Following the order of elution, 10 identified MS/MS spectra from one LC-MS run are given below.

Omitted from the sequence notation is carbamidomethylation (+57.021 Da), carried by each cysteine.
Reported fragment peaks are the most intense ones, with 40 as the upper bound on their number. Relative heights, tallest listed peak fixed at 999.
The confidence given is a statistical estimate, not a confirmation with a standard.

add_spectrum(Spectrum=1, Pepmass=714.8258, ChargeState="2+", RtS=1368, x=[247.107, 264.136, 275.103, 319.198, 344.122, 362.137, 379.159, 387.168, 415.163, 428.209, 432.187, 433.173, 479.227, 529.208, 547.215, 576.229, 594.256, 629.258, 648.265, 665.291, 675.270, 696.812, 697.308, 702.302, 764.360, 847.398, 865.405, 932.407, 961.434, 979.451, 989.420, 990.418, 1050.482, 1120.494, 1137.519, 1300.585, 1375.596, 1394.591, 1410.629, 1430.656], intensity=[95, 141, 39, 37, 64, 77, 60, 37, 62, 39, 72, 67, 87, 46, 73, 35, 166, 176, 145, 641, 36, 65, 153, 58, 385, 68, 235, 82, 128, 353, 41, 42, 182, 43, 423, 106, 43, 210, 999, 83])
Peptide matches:
- QYSANTVADCATK - 0.99
Calculated monoisotopic mass: 1427.6351 Da
Explained intensity: 61%
Protein match: Plasminogen (plg, A0A8C9ZS97)
Observed mass: 1427.637 Da
Marked peaks:
- 264.136: a2
- 275.103: b2-NH3
- 319.198: y3
- 362.137: b3-NH3
- 379.159: b3
- 432.187: b4-H2O
- 433.173: b4-NH3
- 479.227: y4
- 547.215: b5-NH3
- 594.256: y5
- 648.265: b6-NH3
- 665.291: b6
- 764.360: b7
- 847.398: y8-H2O
- 865.405: y8
- 932.407: b9-H2O
- 961.434: y9-H2O
- 979.451: y9
- 1050.482: y10
- 1120.494: y11-NH3
- 1137.519: y11
- 1300.585: y12

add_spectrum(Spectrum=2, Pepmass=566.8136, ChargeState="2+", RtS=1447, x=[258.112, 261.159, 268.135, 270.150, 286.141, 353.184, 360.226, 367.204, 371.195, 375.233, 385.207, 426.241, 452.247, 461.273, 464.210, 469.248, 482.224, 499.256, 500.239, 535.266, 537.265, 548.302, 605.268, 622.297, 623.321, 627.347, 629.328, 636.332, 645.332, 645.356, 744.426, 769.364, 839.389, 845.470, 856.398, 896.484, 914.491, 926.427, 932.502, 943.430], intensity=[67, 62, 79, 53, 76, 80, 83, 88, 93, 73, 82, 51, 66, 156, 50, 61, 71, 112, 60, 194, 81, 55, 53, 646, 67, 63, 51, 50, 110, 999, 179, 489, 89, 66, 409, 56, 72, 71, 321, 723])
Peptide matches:
- SLSTVPSTVNK - 0.99
Calculated monoisotopic mass: 1131.6136 Da
Explained intensity: 37%
Protein match: Hephaestin (cp, A0A8C9YR00)
Observed mass: 1131.613 Da
Marked peaks:
- 261.159: y2
- 270.150: b3-H2O
- 286.141: int. PST
- 360.226: y3
- 371.195: b4-H2O
- 385.207: int. STVP
- 461.273: y4
- 548.302: y5
- 627.347: y6-H2O
- 645.356: y6
- 744.426: y7
- 845.470: y8
- 914.491: y9-H2O
- 932.502: y9
Looks chimeric with: STSSFSCLSR, 2+, precursor 566.26. Ions: y3 375.233, y4 535.266, y5 622.297, y6 769.364, y7 856.398, y8 943.430

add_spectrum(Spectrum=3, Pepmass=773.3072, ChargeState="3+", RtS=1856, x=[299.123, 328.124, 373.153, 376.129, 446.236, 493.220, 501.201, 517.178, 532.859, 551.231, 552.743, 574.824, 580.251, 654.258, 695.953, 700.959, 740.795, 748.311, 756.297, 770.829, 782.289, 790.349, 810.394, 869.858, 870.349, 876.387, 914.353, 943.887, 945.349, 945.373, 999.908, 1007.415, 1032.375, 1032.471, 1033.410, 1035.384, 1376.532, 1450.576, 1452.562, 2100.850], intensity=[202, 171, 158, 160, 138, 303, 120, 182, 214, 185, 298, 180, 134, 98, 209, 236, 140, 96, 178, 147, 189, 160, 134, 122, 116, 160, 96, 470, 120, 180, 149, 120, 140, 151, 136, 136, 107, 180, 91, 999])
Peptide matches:
- GCSQFCKPGYTSYECSCAR - 0.90
Calculated monoisotopic mass: 2316.9020 Da
Explained intensity: 36%
Protein match: Protein Z, vitamin K-dependent plasma glycoprotein a (proza, A0A8C9XU41)
Observed mass: 2316.900 Da
Marked peaks:
- 376.129: int. CSQ
- 446.236: int. KPGY
- 493.220: y4
- 700.959: y17 3+
- 782.289: y6
- 869.858: y14 2+
- 945.349: y7
- 1007.415: y16 2+
- 1032.375: y8
- 1450.576: y12
- 2100.850: y17

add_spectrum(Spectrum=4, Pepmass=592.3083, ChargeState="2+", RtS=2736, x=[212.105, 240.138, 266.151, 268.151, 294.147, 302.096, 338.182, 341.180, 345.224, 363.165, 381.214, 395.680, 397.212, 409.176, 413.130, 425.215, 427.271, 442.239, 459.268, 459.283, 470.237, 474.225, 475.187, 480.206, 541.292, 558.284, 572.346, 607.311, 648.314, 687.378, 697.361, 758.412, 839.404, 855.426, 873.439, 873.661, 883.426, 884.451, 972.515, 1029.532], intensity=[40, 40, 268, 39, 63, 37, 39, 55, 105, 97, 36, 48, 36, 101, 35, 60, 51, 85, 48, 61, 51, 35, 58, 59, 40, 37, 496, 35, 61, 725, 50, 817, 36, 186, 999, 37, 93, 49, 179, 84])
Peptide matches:
- NPTSPNLDVAR - 0.85
Calculated monoisotopic mass: 1182.5993 Da
Explained intensity: 22%
Observed mass: 1182.602 Da
Marked peaks:
- 212.105: b2
- 345.224: y3
- 442.239: y4-H2O
- 480.206: b5-NH3
- 687.378: y6
- 839.404: b8
- 972.515: y9

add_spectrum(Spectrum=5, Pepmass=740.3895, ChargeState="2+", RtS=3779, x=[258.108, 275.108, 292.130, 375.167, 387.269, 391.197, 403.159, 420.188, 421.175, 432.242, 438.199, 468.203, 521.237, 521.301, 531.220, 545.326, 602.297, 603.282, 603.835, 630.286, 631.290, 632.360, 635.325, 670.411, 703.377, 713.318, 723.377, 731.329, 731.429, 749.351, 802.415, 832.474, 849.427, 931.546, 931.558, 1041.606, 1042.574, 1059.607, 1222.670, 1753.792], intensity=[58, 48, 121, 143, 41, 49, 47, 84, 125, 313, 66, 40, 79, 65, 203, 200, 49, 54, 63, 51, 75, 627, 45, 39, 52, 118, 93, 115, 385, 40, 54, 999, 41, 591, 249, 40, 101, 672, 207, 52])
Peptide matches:
- EGAYQVTVSIGLDK - 0.99
Calculated monoisotopic mass: 1478.7617 Da
Explained intensity: 78%
Observed mass: 1478.764 Da
Marked peaks:
- 258.108: b3
- 292.130: int. YQ
- 391.197: int. YQV
- 403.159: b4-H2O
- 420.188: int. GAYQ
- 421.175: b4
- 432.242: y4
- 521.301: y10-H2O 2+
- 531.220: b5-H2O
- 545.326: y5
- 630.286: b6-H2O
- 632.360: y6
- 731.329: b7-H2O
- 731.429: y7
- 749.351: b7
- 832.474: y8
- 931.546: y9
- 1041.606: y10-H2O
- 1042.574: y10-NH3
- 1059.607: y10
- 1222.670: y11

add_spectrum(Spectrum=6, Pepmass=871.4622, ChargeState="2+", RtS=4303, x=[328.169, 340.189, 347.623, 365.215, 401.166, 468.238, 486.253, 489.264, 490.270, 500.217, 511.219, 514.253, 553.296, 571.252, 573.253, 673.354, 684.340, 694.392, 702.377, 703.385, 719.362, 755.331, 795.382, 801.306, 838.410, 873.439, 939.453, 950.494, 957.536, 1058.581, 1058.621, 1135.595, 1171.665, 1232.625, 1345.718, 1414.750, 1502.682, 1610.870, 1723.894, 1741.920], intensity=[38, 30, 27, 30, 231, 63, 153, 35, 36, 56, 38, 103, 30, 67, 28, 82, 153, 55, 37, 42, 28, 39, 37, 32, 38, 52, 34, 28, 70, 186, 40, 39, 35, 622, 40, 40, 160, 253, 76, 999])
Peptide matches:
- MPVGDAITGGQILDQVK - 0.90
Calculated monoisotopic mass: 1740.9080 Da
Explained intensity: 47%
Protein match: Apolipoprotein B (apobb.1, A0A8C9X489)
Observed mass: 1740.910 Da
Marked peaks:
- 328.169: b3
- 489.264: y4
- 500.217: b5
- 553.296: int. PVGDAI
- 571.252: b6
- 684.340: b7
- 957.536: y9
- 1058.581: y10
- 1171.665: y11
- 1414.750: y14
- 1610.870: y16
- 1741.920: precursor

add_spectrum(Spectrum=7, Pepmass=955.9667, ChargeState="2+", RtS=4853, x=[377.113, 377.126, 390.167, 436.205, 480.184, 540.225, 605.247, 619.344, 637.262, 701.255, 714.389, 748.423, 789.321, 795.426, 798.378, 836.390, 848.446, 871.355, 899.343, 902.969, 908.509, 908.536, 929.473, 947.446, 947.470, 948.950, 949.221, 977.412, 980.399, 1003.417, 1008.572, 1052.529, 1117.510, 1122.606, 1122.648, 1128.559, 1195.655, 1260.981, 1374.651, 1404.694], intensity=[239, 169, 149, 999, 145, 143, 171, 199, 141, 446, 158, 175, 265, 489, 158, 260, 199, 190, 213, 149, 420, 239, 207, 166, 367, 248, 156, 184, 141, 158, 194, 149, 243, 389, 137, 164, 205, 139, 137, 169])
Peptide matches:
- DCTINNADVIFLVDSSK - 0.90
Calculated monoisotopic mass: 1909.9091 Da
Explained intensity: 40%
Protein match: VWFA domain-containing protein (A0A8C9XHF1)
Observed mass: 1909.919 Da
Marked peaks:
- 377.113: b3
- 436.205: y4
- 701.255: b6-NH3
- 789.321: b7
- 795.426: y7
- 908.509: y8
- 947.446: precursor-NH3 2+
- 1003.417: b9
- 1122.606: y10
- 1404.694: y13-NH3

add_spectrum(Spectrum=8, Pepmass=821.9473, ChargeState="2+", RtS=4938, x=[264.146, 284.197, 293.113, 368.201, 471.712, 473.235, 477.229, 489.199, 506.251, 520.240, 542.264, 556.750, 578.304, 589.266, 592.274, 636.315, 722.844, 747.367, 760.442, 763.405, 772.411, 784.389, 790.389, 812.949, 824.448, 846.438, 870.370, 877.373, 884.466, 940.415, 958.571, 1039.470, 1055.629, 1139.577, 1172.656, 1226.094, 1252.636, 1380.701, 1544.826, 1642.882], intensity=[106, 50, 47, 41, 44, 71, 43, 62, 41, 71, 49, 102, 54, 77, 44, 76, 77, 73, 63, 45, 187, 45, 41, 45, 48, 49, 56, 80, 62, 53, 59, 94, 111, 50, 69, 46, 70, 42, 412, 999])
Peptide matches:
- VPFEDPVVMQQLIK - 0.90
Calculated monoisotopic mass: 1641.8800 Da
Explained intensity: 42%
Protein match: Zona pellucida protein AX 4 (LOC116049018, A0A8C9YLR4)
Observed mass: 1641.880 Da
Marked peaks:
- 473.235: b4
- 760.442: y6
- 763.405: y13-H2O 2+
- 772.411: y13 2+
- 784.389: b7
- 812.949: precursor-H2O 2+
- 958.571: y8
- 1055.629: y9
- 1642.882: precursor

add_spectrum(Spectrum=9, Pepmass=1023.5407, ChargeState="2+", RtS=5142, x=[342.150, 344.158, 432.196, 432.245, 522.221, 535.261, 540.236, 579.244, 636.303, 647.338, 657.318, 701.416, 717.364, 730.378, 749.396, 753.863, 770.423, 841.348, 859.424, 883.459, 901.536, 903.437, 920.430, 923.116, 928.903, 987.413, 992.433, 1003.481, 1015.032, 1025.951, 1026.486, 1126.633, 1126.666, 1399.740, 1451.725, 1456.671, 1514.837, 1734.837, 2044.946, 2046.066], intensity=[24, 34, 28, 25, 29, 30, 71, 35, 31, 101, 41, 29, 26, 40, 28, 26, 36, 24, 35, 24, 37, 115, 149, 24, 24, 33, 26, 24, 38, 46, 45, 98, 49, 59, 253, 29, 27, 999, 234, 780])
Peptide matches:
- SFGLEITGDPGATVGLVAVDK - 0.90
Calculated monoisotopic mass: 2045.0681 Da
Explained intensity: 36%
Observed mass: 2045.067 Da
Marked peaks:
- 432.245: y4
- 647.338: b6
- 701.416: y7
- 730.378: b7-H2O
- 901.536: y9
- 920.430: b9
- 1015.032: precursor-NH3 2+
- 1126.633: y12
- 1399.740: y15
- 2046.066: precursor

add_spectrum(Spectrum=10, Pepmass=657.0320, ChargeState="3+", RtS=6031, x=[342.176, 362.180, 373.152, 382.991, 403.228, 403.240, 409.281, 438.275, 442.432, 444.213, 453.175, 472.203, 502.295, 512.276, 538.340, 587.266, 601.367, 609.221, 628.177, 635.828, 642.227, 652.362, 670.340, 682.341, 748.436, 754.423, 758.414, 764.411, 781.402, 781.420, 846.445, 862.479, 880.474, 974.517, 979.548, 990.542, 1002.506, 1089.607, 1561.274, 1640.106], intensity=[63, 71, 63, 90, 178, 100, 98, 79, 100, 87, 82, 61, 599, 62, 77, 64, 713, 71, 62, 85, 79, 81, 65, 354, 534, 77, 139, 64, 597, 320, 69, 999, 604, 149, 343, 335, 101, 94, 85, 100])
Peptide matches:
- VPLVQDEVVQNFVVEVR - 0.99
Calculated monoisotopic mass: 1968.0680 Da
Explained intensity: 71%
Observed mass: 1968.074 Da
Marked peaks:
- 342.176: int. VQN
- 403.228: y3
- 409.281: b4
- 472.203: int. VQDE
- 502.295: y4
- 601.367: y5
- 652.362: b6
- 682.341: int. PLVQDE
- 748.436: y6
- 781.402: b7
- 862.479: y7
- 880.474: b8
- 979.548: b9
- 990.542: y8
- 1089.607: y9

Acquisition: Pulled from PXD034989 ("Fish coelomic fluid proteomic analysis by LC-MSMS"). Digestion protease: trypsin. Instrument for these spectra: timsTOF Pro.